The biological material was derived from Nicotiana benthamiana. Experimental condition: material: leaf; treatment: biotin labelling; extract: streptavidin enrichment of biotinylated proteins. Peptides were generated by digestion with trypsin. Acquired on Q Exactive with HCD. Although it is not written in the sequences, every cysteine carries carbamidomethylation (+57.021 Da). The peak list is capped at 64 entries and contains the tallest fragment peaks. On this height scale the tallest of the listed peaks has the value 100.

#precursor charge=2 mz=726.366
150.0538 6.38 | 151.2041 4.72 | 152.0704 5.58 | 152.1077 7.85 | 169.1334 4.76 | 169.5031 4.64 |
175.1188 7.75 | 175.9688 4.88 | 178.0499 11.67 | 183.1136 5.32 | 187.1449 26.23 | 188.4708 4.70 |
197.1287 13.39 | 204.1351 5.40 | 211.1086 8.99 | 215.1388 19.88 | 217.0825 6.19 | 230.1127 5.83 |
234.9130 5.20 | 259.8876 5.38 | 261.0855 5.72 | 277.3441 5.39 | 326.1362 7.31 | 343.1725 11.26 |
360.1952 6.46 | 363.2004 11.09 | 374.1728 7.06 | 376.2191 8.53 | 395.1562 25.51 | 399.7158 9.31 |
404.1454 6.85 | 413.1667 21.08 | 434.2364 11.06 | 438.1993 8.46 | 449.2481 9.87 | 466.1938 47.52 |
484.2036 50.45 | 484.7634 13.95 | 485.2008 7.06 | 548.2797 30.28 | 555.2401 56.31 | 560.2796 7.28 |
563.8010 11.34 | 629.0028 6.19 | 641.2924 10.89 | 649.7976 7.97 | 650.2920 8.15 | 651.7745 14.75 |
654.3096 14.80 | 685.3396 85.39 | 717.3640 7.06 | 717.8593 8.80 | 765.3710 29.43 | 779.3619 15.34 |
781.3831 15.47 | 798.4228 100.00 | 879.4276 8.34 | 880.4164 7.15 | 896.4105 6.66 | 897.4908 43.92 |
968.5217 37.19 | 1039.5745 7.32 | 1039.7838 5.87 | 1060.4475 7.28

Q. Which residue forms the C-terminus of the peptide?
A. That is arginine (R).

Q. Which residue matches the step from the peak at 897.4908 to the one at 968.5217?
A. Taking the difference yields 71.0309, in agreement with alanine (A), residue mass 71.0371.

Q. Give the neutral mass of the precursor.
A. With 1.00728 as the proton mass, (m/z − 1.00728) × 2 = 1450.717 Da.

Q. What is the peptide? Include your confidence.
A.
  (pyro)-QVDSAAVLHNASTR (prob. 0.99)

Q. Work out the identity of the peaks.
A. 175.12: y1+, 183.11: a2+, 211.11: b2+, 230.11: int SAA, 326.14: b3+, 363.20: y3+, 395.16: b4-H2O+, 399.72: y7++, 413.17: b4+, 434.24: y4+, 449.25: y8++, 466.19: b5-H2O+, 484.20: b5+, 484.76: y9++, 548.28: y5+, 555.24: b6+, 563.80: y11++, 654.31: b7+, 685.34: y6+, 717.36: precursor-H2O++, 717.86: precursor-NH3++, 798.42: y7+, 897.49: y8+, 968.52: y9+, 1039.57: y10+